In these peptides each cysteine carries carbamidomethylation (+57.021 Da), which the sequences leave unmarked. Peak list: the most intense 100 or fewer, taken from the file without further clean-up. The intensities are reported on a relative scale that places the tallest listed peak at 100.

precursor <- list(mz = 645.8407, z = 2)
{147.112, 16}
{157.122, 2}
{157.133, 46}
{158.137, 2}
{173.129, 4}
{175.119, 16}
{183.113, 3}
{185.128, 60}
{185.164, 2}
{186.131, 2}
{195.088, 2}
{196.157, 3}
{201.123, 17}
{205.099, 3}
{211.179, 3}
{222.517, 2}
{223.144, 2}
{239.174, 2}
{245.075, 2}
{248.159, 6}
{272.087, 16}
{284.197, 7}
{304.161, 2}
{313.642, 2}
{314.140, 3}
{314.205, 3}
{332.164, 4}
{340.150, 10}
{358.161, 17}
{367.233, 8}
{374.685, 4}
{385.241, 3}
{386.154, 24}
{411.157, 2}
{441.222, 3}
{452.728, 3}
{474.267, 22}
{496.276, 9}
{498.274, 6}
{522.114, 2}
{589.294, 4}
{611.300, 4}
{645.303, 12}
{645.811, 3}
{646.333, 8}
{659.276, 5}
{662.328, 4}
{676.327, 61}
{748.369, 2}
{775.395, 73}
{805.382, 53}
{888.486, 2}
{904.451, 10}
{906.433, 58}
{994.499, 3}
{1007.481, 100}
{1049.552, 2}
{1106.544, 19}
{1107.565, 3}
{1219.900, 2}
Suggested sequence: ALVTMVSDVAER
Estimated confidence: 99%
Theoretical neutral mass: 1289.6649 Da
Mass error: +1.5 ppm
Matched intensity: 67%
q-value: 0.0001
Protein: Mediator of RNA polymerase II transcription subunit 17 (mdt-17, Q9NAL4)
Protein's organism: Caenorhabditis elegans
Neutral mass: 1289.667 Da
Peak labels: 157.13 [a2], 158.14 [a2 isotope], 173.13 [internal VT-CO], 175.12 [y1], 183.11 [internal VT-H2O], 185.13 [b2], 186.13 [b2 isotope], 201.12 [internal VT], 284.20 [b3], 304.16 [y2], 314.21 [internal LVT], 332.16 [internal VTM], 367.23 [b4-H2O], 385.24 [b4], 474.27 [y4], 498.27 [b5-H2O], 589.29 [y5], 676.33 [y6], 775.40 [y7], 906.43 [y8], 1007.48 [y9], 1106.54 [y10]

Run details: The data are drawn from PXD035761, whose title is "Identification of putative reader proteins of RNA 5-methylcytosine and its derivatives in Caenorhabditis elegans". Organism of origin: Caenorhabditis elegans. The protein sample was treated with trypsin for digestion. Note that the instrument was Q Exactive. Fragments with a clear isotope pattern were recalculated as singly charged ions.